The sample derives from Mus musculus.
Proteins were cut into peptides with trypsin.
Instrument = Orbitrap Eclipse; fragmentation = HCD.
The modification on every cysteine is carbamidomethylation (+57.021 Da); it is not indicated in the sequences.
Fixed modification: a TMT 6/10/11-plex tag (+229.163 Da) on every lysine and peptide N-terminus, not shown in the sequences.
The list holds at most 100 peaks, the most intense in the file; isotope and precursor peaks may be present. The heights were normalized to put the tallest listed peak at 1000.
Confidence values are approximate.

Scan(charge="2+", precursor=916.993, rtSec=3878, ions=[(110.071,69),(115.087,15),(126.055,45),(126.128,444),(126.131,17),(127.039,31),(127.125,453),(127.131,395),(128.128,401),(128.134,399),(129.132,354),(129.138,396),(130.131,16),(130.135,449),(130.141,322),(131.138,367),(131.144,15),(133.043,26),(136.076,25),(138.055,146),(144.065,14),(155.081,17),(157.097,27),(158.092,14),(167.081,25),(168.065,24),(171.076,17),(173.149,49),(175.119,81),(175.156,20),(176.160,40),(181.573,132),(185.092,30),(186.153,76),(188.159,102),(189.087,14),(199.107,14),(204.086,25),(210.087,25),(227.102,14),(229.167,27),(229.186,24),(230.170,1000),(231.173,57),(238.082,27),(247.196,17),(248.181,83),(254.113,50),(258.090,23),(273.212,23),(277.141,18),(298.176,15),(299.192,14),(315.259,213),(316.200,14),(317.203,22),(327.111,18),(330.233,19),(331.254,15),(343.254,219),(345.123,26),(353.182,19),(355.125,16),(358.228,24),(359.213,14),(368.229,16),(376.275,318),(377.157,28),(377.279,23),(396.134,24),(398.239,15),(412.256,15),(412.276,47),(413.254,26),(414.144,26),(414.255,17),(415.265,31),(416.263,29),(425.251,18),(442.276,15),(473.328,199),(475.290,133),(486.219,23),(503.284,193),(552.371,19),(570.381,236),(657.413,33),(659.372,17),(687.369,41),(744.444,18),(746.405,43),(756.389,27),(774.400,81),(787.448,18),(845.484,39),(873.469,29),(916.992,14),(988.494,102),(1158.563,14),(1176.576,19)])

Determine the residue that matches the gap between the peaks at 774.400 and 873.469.
Gap: 99.069 | Match: valine (V) | Residue mass: 99.068

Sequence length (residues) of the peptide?
It contains 13 residues.

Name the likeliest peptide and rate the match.
LCPSSVDTSSPPK, 0.99

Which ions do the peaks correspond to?
reporter ion	126.128
reporter ion	126.131
reporter ion	127.125
reporter ion	127.131
reporter ion	128.128
reporter ion	128.134
reporter ion	129.132
reporter ion	129.138
reporter ion	130.131
reporter ion	130.135
reporter ion	130.141
reporter ion	131.138
reporter ion	131.144
imm(C(cam))	133.043
tag ion	230.170
tag ion iso1	231.173
a1+	315.259
int CPS-H2O	327.111
b1+	343.254
int CPS	345.123
y1+	376.275
y1+ iso1	377.279
y2+	473.328
a2+	475.290
int PSSVD	486.219
b2+	503.284
y3-H2O+	552.371
y3+	570.381
y4+	657.413
a4+	659.372
b4+	687.369
y5+	744.444
a5+	746.405
b5-H2O+	756.389
b5+	774.400
b6+	873.469
p++	916.992
b7+	988.494
b9-H2O+	1158.563
b9+	1176.576